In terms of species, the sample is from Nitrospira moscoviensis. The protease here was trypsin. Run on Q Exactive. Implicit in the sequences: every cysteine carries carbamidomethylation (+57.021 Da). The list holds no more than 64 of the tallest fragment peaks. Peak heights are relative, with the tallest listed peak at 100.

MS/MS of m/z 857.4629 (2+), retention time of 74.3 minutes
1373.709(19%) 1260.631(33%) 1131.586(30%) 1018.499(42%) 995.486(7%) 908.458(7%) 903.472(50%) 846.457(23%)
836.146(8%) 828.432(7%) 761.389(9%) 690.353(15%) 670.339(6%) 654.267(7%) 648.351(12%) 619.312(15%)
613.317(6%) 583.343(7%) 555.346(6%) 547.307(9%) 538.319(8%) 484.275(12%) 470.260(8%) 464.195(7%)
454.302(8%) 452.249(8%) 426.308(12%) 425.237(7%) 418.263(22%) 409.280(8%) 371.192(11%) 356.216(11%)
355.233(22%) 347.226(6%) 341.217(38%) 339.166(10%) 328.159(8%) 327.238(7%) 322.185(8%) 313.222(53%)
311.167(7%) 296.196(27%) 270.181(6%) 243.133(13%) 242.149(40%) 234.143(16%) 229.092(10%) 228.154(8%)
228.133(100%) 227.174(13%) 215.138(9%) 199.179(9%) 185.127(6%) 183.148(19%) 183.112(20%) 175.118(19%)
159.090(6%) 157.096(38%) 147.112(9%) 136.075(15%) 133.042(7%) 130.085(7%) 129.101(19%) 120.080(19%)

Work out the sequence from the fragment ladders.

Neutral precursor mass: 1712.911 Da, from m/z 857.4629 at charge 2+.

y ions read from the C-terminal end; the starting point is water plus a proton (19.018):
y1 147.112: +128.094 = K
y2 234.143: +87.031 = S
y3 347.226: +113.083 = L/I
y4 418.263: +71.037 = A
y5 547.307: +129.044 = E
y6 648.351: +101.044 = T
y8 846.457: +198.106 = a gap, perhaps P + T
y9 903.472: +57.015 = G
y10 1018.499: +115.027 = D
y11 1131.586: +113.087 = L/I
y12 1260.631: +129.045 = E
y13 1373.709: +113.078 = L/I
The gap from the last y ion to the whole peptide (MH+) is 340.21, which corresponds to a stretch that the mass alone does not identify

b series, N-terminal end first, starting from the mass of a proton (1.007):
b 157.096: +156.089 = a gap, perhaps R, or G + V
b 228.133: +71.037 = A
b 341.217: +113.084 = L/I
b 454.302: +113.085 = L/I
b 583.343: +129.041 = E

Reading, N- to C-terminus: [156.089]ALLELDG[198.106]TEALSK (unresolved stretches are given as masses). Mass does not tell L from I, so L stands for either.

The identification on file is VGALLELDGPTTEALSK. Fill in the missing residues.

The gap of 156.089 is VG, calculated 156.090.
The gap of 198.106 is PT, calculated 198.100.
Whole peptide: calculated 1712.920 Da, measured 1712.911.

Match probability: 99%
Identified fragments:
- 228.133: b3
- 313.222: a4
- 903.472: y9
- 1018.499: y10
- 242.149: int. GAL
- 341.217: b4
- 157.096: b2
- 1260.631: y12
- 1131.586: y11
- 846.457: y8
- 355.233: int. GALL
- 418.263: y4
- 129.101: a2
- 1373.709: y13
- 234.143: y2
- 243.133: int. LE
- 227.174: int. LL
- 648.351: y6
- 426.308: a5
- 356.216: int. LLE
- 199.179: int. LL-CO
- 215.138: int. LE-CO
- 147.112: y1
- 547.307: y5
- 454.302: b5
- 130.085: y1-NH3
- 583.343: b6
- 613.317: int. PTTEAL
- 347.226: y3
- 555.346: a6
- 185.127: int. AL